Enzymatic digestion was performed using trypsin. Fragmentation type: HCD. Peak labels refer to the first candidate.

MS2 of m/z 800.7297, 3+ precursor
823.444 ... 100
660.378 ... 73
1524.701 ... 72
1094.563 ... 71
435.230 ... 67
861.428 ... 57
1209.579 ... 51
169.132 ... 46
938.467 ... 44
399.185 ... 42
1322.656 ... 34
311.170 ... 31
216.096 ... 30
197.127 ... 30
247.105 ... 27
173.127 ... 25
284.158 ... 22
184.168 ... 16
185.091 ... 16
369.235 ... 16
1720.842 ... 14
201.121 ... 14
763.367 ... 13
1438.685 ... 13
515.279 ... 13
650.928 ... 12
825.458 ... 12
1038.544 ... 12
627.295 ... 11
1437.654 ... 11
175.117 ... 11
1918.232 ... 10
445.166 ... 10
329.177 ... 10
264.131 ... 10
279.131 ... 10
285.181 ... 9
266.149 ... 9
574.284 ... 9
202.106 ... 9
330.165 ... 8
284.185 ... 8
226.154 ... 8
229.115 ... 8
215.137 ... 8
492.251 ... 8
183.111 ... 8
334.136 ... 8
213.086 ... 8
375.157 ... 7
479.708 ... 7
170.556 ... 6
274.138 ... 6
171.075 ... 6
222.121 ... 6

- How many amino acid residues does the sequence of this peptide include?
  21 amino acid residues.

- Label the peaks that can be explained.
  175.12 → y1+ +R
435.23 → y3+ +PY
660.38 → y5+ +PK
823.44 → y6+ +Y
938.47 → y7+ +D
1094.56 → y9+ +GV
1209.58 → y10+ +D
1322.66 → y11+ +L
1524.70 → y13+ +SD
1720.84 → y15+ +PV
201.12 → b2+ +LS
329.18 → b3+ +Q
492.25 → b4+ +Y
183.11 → b2-H2O+
311.17 → b3-H2O+
173.13 → a2+
169.13 → int. PV-CO
185.09 → int. SP
197.13 → int. PV
216.10 → int. SQ
226.15 → int. PK
229.12 → int. DL
266.15 → int. SPV-H2O
284.16 → int. SPV
399.19 → int. PVSD
627.30 → int. PVSDLD

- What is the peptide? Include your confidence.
  LSQYTSPVSDLDGVDYPKPYR
P(correct): 0.99

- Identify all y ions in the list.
  y1, y3, y5, y6, y7, y9, y10, y11, y13 and y15.

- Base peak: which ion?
  For m/z 823.444, the assignment is y6+: the last 6 residues (YPKPYR), charge 1+.

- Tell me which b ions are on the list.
  b2, b3 and b4.

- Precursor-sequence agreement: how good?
  Computed m/z 800.7288, giving +1.2 ppm error.